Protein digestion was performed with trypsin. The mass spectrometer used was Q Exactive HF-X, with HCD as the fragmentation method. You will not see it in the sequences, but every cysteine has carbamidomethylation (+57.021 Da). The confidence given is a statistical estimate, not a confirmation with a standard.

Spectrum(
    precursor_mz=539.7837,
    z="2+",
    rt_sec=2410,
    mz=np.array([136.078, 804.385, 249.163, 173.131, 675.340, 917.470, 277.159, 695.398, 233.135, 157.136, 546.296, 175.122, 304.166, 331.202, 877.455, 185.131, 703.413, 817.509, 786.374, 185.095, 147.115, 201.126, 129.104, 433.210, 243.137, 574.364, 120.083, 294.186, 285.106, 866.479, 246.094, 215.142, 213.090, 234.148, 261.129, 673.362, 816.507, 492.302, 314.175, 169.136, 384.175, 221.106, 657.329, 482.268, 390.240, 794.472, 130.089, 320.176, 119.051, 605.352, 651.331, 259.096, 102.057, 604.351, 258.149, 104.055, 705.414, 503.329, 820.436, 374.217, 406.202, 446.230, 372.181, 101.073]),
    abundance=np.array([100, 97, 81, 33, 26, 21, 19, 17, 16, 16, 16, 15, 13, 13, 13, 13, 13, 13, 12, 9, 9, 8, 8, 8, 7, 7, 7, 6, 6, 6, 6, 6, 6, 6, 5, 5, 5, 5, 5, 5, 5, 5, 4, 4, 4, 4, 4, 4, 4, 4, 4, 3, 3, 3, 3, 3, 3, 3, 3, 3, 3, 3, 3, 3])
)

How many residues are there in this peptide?
Residues: 10.

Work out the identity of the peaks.
147.115 [y1], 234.148 [y2], 390.240 [y4], 503.329 [y5], 574.364 [y6], 703.413 [y7], 866.479 [y8], 482.268 [y9²⁺], 213.090 [b2], 129.104 [y1-H2O], 130.089 [y1-NH3], 185.095 [a2], 314.175 [int. EAL], 102.057 [immonium E], 136.078 [immonium Y]

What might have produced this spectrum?
DPYEALGVSK, probability 0.99
Probably co-isolated: YLEELEER, 2+, precursor 540.77. Ions: 175.122 [y1], 277.159 [b2], 304.166 [y2], 406.202 [b3], 433.210 [y3], 546.296 [y4], 675.340 [y5], 804.385 [y6], 917.470 [y7]